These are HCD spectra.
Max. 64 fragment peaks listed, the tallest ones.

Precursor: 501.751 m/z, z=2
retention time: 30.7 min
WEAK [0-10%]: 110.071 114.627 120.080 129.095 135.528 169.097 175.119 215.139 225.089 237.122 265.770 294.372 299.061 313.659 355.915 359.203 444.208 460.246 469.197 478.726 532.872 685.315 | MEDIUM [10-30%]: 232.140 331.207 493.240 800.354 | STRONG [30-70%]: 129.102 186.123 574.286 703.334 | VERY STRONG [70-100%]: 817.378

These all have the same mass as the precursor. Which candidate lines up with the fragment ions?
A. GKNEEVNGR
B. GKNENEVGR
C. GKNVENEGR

Candidate B. Tally of matched b and y ions: 6 for A, 8 for B and 5 for C.

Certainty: near certain
Ion assignments: 169.097 (b_2-NH3); 175.119 (y_1); 186.123 (b_2); 232.140 (y_2); 331.207 (y_3); 460.246 (y_4); 493.240 (p-NH3^2+); 574.286 (y_5); 703.334 (y_6); 800.354 (y_7-NH3); 817.378 (y_7)